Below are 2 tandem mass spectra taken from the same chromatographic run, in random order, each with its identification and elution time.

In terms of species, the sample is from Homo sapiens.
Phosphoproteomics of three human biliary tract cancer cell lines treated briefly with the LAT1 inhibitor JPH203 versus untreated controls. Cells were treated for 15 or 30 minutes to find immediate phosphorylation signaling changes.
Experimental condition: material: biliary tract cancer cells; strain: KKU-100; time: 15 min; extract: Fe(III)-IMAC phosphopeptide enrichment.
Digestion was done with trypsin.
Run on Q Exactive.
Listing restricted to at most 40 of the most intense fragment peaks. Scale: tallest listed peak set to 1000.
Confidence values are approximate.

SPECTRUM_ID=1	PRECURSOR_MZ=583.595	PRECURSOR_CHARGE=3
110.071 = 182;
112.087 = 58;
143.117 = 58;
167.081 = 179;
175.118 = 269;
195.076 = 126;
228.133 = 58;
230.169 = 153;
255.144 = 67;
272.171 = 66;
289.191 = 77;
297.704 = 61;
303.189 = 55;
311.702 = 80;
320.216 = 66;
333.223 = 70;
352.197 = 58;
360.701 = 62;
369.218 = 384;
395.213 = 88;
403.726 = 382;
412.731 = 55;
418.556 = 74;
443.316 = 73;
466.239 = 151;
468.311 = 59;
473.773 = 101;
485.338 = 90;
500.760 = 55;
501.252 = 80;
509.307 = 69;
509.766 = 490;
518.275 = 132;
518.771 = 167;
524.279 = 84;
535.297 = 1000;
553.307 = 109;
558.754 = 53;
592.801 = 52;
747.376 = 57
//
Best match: [TMT6plex]-VRHDS[Phospho]PDPS[Phospho]PPR
Reliability: 99%
Interpreted peaks:
110.071: imm. H
112.087: imm. R-NH3
175.118: y1
230.169: intact tag
255.144: y2-NH3
272.171: y2
303.189: b3-NH3 2+
311.702: b3 2+
352.197: y3-NH3
360.701: b4-NH3 2+
403.726: b5-H3PO4 2+
468.311: b2-NH3
485.338: b2
509.766: b7-H3PO4 2+
535.297: y5-H3PO4
558.754: b7 2+
747.376: y7-H3PO4
Retention time: 35.7 min

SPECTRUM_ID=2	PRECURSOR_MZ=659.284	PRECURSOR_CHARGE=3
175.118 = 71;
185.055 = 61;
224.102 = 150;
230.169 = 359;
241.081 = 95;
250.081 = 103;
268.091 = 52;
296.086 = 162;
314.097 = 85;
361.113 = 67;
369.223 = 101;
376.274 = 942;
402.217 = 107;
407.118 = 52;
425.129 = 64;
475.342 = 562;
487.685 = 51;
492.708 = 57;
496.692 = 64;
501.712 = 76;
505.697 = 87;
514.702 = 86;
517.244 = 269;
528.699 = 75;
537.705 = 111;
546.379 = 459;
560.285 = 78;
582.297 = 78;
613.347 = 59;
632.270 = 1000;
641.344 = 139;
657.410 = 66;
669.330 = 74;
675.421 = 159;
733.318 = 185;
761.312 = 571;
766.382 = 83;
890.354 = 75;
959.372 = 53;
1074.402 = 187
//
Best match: [TMT6plex]-GDDDEES[Phospho]DEEAVK[TMT6plex]
Reliability: 99%
Interpreted peaks:
230.169: intact tag
376.274: y1
402.217: b2
475.342: y2
517.244: b3
546.379: y3
632.270: b4
657.410: y4-H2O
675.421: y4
733.318: a5
761.312: b5
890.354: b6
959.372: b7-H3PO4
1074.402: b8-H3PO4
Retention time: 48.8 min